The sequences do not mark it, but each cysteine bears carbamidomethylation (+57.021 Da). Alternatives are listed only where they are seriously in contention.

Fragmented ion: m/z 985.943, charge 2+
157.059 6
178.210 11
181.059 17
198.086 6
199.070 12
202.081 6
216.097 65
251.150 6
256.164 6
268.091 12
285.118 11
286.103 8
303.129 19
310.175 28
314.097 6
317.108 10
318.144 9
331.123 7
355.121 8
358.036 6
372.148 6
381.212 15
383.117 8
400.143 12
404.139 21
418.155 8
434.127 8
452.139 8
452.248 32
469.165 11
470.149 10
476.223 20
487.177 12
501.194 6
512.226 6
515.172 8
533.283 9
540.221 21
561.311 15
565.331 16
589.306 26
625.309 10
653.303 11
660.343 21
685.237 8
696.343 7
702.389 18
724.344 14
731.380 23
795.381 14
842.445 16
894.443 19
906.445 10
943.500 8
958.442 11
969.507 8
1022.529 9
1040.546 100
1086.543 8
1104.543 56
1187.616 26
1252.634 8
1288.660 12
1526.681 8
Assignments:
  198.086 b2-H2O
  199.070 b2-NH3
  216.097 b2
  256.164 int IAA
  285.118 b3-H2O
  286.103 b3-NH3
  303.129 b3
  310.175 y2
  317.108 int SND
  331.123 int NDT
  372.148 b4-H2O
  381.212 y3
  404.139 int SSND
  418.155 int SNDT
  452.248 y4
  487.177 b5-NH3
  540.221 int PTGM[Oxidation]H
  565.331 y5
  653.303 int PTGM[Oxidation]HI
  702.389 y6
  842.445 y8-CH4SO
  906.445 y8
  943.500 y9-CH4SO
  1040.546 y10-CH4SO
  1086.543 y10-H2O
  1104.543 y10
  1187.616 y11-CH4SO
  1288.660 y12-CH4SO
  1526.681 b15-CH4SO
Best match: SQSSNDTFPTGM[Oxidation]HIAAYK
Certainty: secure
Elemental formula: C84H127N23O30S; Calculated mass: 1969.8840 Da; Bond coverage: 9 of 17; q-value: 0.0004; Protein: Fumarate hydratase class II (fumC, A5FAJ1); Precursor neutral mass: 1969.871 Da

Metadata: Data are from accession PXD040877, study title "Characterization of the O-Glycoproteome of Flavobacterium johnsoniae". The sample derives from Flavobacterium johnsoniae UW101. Recorded for this sample: strain: UW101; material: soluble fraction; extract: SDS-PAGE gel bands, trypsin digest. The digesting enzyme was trypsin. MS used: Orbitrap Fusion Lumos.